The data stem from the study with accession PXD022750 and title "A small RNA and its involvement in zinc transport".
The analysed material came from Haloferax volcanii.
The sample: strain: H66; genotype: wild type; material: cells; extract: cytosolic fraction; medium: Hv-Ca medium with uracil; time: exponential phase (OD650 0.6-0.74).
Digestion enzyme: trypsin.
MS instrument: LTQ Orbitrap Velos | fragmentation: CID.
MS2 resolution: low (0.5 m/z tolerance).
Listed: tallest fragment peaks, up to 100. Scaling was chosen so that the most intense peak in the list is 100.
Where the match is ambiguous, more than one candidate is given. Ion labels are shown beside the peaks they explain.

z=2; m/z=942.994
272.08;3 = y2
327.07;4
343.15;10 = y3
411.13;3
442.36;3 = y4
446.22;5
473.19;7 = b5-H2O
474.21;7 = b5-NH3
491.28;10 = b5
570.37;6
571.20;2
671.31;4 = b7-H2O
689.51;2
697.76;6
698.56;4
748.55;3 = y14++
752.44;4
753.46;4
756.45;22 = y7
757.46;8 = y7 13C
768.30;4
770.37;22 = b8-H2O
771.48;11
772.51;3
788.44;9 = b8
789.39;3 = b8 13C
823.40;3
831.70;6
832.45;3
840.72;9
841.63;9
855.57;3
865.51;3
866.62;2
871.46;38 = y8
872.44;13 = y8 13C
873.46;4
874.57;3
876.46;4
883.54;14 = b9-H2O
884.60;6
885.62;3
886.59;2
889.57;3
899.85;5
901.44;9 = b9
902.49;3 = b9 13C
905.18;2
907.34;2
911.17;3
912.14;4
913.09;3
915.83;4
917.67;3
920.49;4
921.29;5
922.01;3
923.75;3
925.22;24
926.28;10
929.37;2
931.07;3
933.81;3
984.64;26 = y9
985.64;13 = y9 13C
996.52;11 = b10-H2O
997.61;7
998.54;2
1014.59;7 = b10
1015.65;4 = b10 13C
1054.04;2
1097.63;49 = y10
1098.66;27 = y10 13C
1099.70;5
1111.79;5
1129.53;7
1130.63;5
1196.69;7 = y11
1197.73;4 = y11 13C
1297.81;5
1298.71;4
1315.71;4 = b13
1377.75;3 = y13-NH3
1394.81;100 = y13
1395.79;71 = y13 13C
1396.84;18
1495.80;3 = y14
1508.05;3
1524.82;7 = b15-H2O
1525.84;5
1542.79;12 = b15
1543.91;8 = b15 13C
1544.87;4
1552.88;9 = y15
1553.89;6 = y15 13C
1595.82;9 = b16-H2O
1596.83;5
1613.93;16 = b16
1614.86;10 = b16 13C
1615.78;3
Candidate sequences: {"GFQGTPTVLIDGEQVAPR": "99%"}
Elemental formula: C83H133N23O27; Share of listed intensity explained: 68%; Cleavages seen: 12 of 17; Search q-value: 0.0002; Taxon: Haloferax volcanii; Residues whose order the peaks leave open: G1-Q3, P6-T7, G12-E13, P17-R18